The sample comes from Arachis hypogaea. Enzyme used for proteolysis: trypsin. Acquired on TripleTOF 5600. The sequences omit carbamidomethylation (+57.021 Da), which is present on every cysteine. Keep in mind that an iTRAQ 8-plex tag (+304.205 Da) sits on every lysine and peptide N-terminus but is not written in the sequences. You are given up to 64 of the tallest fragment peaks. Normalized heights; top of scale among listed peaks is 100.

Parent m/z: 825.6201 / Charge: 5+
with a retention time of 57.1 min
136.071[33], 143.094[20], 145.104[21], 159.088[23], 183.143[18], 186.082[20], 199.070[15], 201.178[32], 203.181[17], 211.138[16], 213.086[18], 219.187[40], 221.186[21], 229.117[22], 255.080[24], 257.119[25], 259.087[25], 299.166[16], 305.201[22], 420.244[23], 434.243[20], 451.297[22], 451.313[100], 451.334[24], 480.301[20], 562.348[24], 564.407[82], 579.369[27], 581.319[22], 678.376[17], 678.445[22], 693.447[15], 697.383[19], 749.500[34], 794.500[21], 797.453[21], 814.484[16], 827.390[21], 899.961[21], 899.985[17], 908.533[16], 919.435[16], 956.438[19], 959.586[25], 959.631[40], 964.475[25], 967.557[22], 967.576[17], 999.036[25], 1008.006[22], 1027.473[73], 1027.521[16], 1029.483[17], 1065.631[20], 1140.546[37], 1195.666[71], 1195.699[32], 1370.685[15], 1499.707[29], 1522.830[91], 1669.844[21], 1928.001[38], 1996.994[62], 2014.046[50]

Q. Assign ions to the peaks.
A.
* 451.313 = y1
* 1522.830 = b8
* 564.407 = y2
* 1195.666 = b5
* 1996.994 = b12-H2O
* 1928.001 = b11
* 999.036 = y15²⁺
* 964.475 = b11²⁺
* 420.244 = b1
* 1008.006 = b12²⁺
* 899.961 = b10²⁺
* 794.500 = y4
* 697.383 = b7²⁺
* 967.576 = b3
* 908.533 = y5
* 693.447 = y3

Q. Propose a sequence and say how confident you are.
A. DKDVEPTEFEESIGQALFDLENTNTELK
Confidence: secure, 99%
Lower-ranked matches: nothing close

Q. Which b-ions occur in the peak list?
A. b1, b3, b5, b7, b8, b10, b11 and b12.

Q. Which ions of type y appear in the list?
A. y1, y2, y3, y4, y5 and y15.